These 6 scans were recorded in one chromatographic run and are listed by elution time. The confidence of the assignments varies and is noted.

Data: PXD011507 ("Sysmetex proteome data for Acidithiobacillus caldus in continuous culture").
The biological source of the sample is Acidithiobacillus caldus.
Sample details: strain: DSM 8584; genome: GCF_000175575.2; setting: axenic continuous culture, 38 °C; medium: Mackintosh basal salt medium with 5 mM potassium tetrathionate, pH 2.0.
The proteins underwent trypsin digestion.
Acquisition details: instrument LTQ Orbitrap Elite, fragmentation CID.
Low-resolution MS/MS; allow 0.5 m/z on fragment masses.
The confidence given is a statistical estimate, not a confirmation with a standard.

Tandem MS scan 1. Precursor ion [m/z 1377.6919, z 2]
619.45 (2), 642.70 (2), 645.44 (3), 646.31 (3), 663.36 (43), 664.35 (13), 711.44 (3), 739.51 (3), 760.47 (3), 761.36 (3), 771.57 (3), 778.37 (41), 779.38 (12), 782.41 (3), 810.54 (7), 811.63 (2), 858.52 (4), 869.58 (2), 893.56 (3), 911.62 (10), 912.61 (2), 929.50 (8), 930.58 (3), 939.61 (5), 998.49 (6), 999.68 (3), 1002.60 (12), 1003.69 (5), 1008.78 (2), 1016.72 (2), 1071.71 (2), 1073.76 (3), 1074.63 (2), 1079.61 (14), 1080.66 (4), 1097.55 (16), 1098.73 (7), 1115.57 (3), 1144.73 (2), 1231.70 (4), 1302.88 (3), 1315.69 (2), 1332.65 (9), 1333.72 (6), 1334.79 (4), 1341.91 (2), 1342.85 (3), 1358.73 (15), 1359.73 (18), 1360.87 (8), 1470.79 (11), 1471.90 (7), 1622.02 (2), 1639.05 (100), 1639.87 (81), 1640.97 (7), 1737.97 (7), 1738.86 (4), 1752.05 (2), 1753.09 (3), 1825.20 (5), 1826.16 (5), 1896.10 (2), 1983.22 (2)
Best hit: AAVEAEAESASVPAPAASAAPAENAYPIK with an M+1 precursor
Reliability: 90%
Fragment matches: 1002.60 -> y9, 1073.76 -> y10, 1144.73 -> y11, 1231.70 -> y12, 1302.88 -> y13, 1470.79 -> y15, 1639.05 -> y17, 1737.97 -> y18, 869.58 -> y18^2+, 1341.91 -> y28^2+, 858.52 -> b9, 929.50 -> b10, 1115.57 -> b12, 1752.05 -> b20, 1332.65 -> y28-H2O^2+, 911.62 -> b10-H2O, 998.49 -> b11-H2O, 1097.55 -> b12-H2O, 912.61 -> b10-H2O M+1, 930.58 -> b10 M+1, 999.68 -> b11-H2O M+1, 1003.69 -> y9 M+1, 1074.63 -> y10 M+1, 1098.73 -> b12-H2O M+1, 1471.90 -> y15 M+1, 1639.87 -> y17 M+1, 1738.86 -> y18 M+1, 1753.09 -> b20 M+1

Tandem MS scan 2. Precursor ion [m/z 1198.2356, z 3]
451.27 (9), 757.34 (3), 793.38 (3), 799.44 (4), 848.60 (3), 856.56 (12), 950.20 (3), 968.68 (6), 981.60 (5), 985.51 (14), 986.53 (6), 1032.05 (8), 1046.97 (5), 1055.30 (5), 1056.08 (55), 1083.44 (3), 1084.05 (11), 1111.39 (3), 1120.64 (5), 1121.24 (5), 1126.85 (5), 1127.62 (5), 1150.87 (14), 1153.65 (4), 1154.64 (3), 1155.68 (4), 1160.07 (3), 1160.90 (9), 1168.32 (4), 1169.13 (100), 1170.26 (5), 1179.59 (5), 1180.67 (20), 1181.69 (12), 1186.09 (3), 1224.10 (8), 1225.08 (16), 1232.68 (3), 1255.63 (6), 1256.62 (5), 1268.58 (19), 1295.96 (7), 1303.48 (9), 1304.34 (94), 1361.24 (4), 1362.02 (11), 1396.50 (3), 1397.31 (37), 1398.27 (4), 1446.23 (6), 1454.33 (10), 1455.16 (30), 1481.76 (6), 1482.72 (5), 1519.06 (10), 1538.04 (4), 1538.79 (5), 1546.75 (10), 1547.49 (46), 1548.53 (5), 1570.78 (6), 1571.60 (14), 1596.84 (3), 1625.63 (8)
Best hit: AAAEGVGKDADAAQPEPNWQEQAEQYRN(deam)DYLR with an M+1 precursor
Reliability: 40%
Not ruled out: AAAEGVGKDADAAQPEPN(deam)WQEQAEQYRNDYLR with an M+1 precursor (prob. 15%); AAAEGVGKDADAAQPEPNWQEQ(deam)AEQYRNDYLR with an M+1 precursor (prob. 15%); AAAEGVGKDADAAQPEPNWQEQAEQ(deam)YRNDYLR with an M+1 precursor (prob. 10%)
Fragment matches under the best match: 451.27 -> y3, 793.38 -> y12^2+, 1056.08 -> y16^2+, 1120.64 -> y17^2+, 1169.13 -> y18^2+, 1268.58 -> y20^2+, 1304.34 -> y21^2+, 1362.02 -> y22^2+, 1397.31 -> y23^2+, 1519.06 -> y25^2+, 1547.49 -> y26^2+, 1596.84 -> y27^2+, 1084.05 -> y28^3+, 1150.87 -> y30^3+, 799.44 -> b9, 985.51 -> b11, 1127.62 -> b13, 1255.63 -> b14, 1481.76 -> b16, 1232.68 -> b24^2+, 1571.60 -> b29^2+, 986.53 -> b11 M+1, 1256.62 -> b14 M+1, 1482.72 -> b16 M+1

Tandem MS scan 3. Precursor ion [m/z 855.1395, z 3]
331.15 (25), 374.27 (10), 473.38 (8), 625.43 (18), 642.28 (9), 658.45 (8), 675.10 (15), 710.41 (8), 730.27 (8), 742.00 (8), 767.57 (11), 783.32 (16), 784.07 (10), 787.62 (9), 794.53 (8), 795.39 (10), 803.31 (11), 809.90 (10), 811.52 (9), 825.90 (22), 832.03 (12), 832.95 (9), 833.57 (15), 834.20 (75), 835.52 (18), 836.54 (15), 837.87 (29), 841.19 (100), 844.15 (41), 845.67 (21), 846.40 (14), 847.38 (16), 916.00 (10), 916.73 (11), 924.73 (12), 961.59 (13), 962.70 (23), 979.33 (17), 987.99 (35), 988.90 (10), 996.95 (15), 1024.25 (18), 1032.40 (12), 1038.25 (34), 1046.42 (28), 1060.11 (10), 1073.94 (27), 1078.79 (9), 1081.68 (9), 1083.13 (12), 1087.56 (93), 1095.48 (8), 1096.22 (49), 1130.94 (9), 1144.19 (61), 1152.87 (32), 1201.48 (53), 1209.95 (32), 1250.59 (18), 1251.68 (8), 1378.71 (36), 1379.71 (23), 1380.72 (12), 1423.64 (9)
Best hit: (carb)-RAIEEPLRQIVANAGGEGSVVLNK
Reliability: 35%
Fragment matches: 374.27 -> y3, 473.38 -> y4, 845.67 -> y8, 961.59 -> y19^2+, 642.28 -> b5, 675.10 -> b11^2+, 710.41 -> b12^2+, 767.57 -> b13^2+, 803.31 -> b14^2+, 924.73 -> b17^2+, 996.95 -> b19^2+, 1046.42 -> b20^2+, 1095.48 -> b21^2+, 835.52 -> b7-NH3, 625.43 -> b10^2+ or b5-NH3

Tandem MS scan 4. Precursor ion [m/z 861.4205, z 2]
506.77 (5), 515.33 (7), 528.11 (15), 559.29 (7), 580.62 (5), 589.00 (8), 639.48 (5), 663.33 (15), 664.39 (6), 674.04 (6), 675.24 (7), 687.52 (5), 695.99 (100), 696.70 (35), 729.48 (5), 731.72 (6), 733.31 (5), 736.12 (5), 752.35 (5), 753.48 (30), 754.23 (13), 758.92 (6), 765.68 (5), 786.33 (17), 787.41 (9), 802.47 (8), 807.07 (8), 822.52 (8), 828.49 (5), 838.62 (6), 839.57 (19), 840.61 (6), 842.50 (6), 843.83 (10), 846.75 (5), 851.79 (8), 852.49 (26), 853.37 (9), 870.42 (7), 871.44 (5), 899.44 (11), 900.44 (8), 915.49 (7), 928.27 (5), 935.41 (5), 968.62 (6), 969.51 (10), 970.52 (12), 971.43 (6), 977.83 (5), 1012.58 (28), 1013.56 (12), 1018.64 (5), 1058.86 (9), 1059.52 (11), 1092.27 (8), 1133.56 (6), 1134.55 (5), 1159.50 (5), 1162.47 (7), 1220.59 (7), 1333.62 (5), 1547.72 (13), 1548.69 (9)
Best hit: MSLQQYALGSYAFNK with an M+1 precursor
Reliability: 25%
Not ruled out: MSLQQ(deam)YALGSYAFNK (prob. 10%); MSLQ(deam)QYALGSYAFNK (prob. 10%); MSLQQYALGSYAFN(deam)K (prob. 5%)
Fragment matches under the best match: 729.48 -> y6, 786.33 -> y7, 899.44 -> y8, 970.52 -> y9, 1133.56 -> y10, 822.52 -> b7, 935.41 -> b8, 733.31 -> b6-H2O, 787.41 -> y7 M+1, 900.44 -> y8 M+1, 971.43 -> y9 M+1, 1134.55 -> y10 M+1

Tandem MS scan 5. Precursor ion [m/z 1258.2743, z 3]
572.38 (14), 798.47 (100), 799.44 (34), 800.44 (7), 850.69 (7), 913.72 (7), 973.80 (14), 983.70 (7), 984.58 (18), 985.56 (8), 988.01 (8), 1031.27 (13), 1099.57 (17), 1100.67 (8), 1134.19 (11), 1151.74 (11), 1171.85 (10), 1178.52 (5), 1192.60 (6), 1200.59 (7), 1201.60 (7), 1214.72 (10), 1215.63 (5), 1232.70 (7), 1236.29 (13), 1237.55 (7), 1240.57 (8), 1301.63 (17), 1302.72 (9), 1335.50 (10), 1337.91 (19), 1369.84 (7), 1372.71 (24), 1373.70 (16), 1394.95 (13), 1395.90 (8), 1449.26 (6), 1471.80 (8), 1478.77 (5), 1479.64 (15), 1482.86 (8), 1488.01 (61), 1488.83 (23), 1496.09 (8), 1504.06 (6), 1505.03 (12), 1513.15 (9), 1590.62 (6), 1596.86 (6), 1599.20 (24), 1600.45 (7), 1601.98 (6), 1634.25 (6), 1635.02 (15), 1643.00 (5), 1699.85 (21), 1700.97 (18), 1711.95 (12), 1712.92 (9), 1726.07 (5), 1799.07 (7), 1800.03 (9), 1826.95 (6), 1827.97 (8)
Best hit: LFLMAGDQKVEHLN(deam)DDFVGGNVASDDADPEHLFR
Reliability: 50%
Not ruled out: LFLMAGDQKVEHLNDDFVGGN(deam)VASDDADPEHLFR (prob. 35%); LFLMAGDQKVEHLNDDFVGGNVASDDADPEHLFR with an M+1 precursor (prob. 5%)
Either deamidation, or the instrument picked a heavier isotope.
Fragment matches under the best match: 572.38 -> y4, 798.47 -> y6, 984.58 -> y8, 1099.57 -> y9, 1301.63 -> y11, 1372.71 -> y12, 1471.80 -> y13, 1699.85 -> y16, 850.69 -> y16^2+, 973.80 -> y18^2+, 1031.27 -> y19^2+, 1335.50 -> y24^2+, 1449.26 -> y26^2+, 1513.15 -> y27^2+, 1599.20 -> y29^2+, 1635.02 -> y30^2+, 1134.19 -> y31^3+, 1171.85 -> y32^3+, 1232.70 -> b11, 1369.84 -> b12, 1482.86 -> b13, 1827.97 -> b16, 988.01 -> b17^2+, 1151.74 -> b21^2+, 1337.91 -> b25^2+, 1488.01 -> b28^2+, 1800.03 -> b33^2+, 1214.72 -> b11-H2O or y10, 799.44 -> y6 M+1, 985.56 -> y8 M+1, 1100.67 -> y9 M+1, 1302.72 -> y11 M+1, 1373.70 -> y12 M+1, 1700.97 -> y16 M+1

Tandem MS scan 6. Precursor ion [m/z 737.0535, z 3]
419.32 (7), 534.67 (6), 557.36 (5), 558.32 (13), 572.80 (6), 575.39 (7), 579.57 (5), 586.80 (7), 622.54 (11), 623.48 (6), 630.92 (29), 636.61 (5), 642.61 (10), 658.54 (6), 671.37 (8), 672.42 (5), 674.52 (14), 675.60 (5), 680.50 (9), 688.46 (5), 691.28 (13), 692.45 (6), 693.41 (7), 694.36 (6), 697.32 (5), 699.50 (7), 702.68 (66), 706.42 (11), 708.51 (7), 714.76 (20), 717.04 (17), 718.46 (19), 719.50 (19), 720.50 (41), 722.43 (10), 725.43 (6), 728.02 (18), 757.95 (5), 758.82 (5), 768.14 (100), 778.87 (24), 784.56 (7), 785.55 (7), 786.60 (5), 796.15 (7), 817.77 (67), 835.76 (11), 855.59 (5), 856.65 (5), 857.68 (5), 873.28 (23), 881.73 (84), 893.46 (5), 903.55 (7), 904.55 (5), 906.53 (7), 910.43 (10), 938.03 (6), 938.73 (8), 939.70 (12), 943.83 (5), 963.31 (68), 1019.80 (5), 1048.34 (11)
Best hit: IGLYQVMPVSDAMRDIIMR with an M+1 precursor
Reliability: 90%
Fragment matches: 702.68 -> y12^2+, 768.14 -> y13^2+, 817.77 -> y14^2+, 881.73 -> y15^2+, 963.31 -> y16^2+, 642.61 -> y16^3+, 1048.34 -> y18^2+, 575.39 -> b5, 674.52 -> b6, 557.36 -> b5-H2O, 558.32 -> b5-NH3, 675.60 -> b6 M+1